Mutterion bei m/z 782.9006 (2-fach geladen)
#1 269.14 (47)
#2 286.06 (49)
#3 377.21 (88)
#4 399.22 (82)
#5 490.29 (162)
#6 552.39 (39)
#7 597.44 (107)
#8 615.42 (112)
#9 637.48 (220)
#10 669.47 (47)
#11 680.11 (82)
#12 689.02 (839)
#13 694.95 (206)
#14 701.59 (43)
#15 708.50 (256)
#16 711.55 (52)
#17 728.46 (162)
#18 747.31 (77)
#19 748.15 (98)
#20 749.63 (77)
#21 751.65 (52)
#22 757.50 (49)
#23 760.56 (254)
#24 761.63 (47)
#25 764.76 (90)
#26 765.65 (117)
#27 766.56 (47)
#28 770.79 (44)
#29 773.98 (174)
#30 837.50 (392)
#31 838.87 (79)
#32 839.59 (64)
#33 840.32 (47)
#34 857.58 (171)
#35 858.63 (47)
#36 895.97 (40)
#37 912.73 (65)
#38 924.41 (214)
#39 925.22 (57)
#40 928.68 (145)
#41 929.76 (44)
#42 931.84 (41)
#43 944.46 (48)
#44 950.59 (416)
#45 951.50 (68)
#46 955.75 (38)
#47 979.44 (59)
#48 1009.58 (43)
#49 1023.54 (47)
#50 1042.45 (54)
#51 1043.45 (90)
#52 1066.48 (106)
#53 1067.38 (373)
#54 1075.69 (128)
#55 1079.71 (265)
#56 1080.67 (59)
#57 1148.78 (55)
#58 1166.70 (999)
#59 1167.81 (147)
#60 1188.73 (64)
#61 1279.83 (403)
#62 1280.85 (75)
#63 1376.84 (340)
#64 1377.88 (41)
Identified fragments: y3 377.21 | y4 490.29 | y5 637.48 | y6 708.50 | y7 837.50 | y8 950.59 | y9 1079.71 | y10 1166.70 | y11 1279.83 | y12 1376.84 | y12^2 689.02 | b3 399.22 | b5 615.42 | b6 728.46 | b7 857.58 | b8 928.68 | b9 1075.69 | b10 1188.73 | y10-18 1148.78 | y12-18^2 680.11 | b5-18 597.44 | b7-18 839.59 | p-18^2 773.98 | b7 iso1 858.63 | b8 iso1 929.76 | y8 iso1 951.50 | y9 iso1 1080.67 | y10 iso1 1167.81 | y11 iso1 1280.85 | y12 iso1 1377.88
Possible peptides:
1. [+57.0215]-MPISELEAFLTEK: 45%
2. M[+57.0215]PISELEAFLTEK: 45%
Protein: Glycine--tRNA ligase (glyQS, A6QHA8); Residues: 448-460; Species: Staphylococcus aureus

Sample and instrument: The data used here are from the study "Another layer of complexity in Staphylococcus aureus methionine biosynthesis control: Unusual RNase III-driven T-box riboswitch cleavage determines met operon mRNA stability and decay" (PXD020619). Sample: Staphylococcus aureus subsp. aureus str. Newman. Sample details: strain: Newman; material: cells; medium: chemically defined medium without methionine; treatment: methionine addition after methionine deprivation; dose: 10 mM methionine; time: 240 min after methionine addition; method: Orbitrap Elite, label-free. Proteins were cut into peptides with trypsin. Dissociation method: CID. The fragment scans are low resolution (about ±0.5 m/z).